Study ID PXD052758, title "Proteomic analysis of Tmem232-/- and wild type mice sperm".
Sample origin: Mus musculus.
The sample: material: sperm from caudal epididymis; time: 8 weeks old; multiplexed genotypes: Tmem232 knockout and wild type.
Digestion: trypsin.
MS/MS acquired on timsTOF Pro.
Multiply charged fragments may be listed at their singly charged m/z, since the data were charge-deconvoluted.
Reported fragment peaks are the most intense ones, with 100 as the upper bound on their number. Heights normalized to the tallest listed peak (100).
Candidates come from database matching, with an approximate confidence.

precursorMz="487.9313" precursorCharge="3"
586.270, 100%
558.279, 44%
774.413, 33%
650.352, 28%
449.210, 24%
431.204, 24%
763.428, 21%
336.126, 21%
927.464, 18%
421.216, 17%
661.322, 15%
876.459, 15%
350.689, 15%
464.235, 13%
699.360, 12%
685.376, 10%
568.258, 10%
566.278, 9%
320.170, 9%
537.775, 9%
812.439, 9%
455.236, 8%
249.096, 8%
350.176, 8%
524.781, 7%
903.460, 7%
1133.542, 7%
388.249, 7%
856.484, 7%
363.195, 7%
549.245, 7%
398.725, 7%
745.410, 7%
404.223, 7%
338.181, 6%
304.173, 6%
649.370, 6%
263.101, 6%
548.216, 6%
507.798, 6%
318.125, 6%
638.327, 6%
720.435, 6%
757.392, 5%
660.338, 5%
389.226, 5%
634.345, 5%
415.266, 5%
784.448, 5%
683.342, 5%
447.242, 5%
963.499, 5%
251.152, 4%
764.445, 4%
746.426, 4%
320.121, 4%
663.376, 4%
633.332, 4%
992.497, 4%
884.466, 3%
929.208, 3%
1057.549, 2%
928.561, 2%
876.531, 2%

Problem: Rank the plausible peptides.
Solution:
1. (-17.03)-QHSIHIIDFGLAK	99%

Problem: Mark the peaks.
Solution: b2 249.096, int. DF 263.101, b3-H2O 318.125, int. DFG 320.121, int. HSI-H2O 320.170, b3 336.126, int. HSI 338.181, b6^2 350.176, y4 388.249, a4 421.216, b4-H2O 431.204, b4 449.210, b8-H2O^2 455.236, b8^2 464.235, b9^2 537.775, a5 558.279, b10^2 566.278, b5-H2O 568.258, b5 586.270, y6-NH3 633.332, y6 650.352, b6 699.360, y7-H2O 745.410, y7 763.428, b7 812.439, y8 876.531, b8 927.464

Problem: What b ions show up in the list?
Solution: b2, b3, b4, b5, b6, b7, b8, b9 and b10.

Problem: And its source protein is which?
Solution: Casein kinase I isoform gamma-2 (Csnk1g2, Q8BVP5), residues 181 to 193.